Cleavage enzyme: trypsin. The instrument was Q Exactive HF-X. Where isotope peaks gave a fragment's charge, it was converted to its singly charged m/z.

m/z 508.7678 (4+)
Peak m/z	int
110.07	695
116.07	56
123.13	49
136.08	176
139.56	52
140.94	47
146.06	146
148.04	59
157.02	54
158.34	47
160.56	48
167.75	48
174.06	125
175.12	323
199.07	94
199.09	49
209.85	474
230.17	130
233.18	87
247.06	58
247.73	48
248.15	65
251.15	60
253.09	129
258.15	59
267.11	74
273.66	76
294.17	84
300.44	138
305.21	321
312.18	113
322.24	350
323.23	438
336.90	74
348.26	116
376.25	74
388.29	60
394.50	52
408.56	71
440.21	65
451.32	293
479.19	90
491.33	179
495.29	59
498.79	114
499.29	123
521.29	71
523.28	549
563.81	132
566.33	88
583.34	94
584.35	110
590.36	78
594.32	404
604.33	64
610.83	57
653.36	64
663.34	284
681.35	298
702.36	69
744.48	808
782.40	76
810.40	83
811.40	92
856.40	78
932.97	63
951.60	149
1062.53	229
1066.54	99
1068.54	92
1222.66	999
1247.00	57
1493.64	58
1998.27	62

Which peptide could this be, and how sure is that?
[+304.2071]-W[+31.9898]ASEPEHDHRK[+304.2071]
Certainty: 90%
Next best: none

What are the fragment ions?
110.07 = imm H, 253.09 = HD internal, 267.11 = EH internal, 294.17 = HR internal, 305.21 = intact tag, 451.32 = y1, 479.19 = PEHD internal, 495.29 = a1, 498.79 = y5^2+, 499.29 = y5^2+ iso1, 523.28 = b1, 566.33 = a2, 594.32 = b2, 653.36 = a3, 663.34 = b3-18, 681.35 = b3, 744.48 = y3, 782.40 = a4, 810.40 = b4, 1222.66 = y7

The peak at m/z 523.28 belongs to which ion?
The signal at m/z 523.28 corresponds to b1, namely the first residue (W), charge 1+.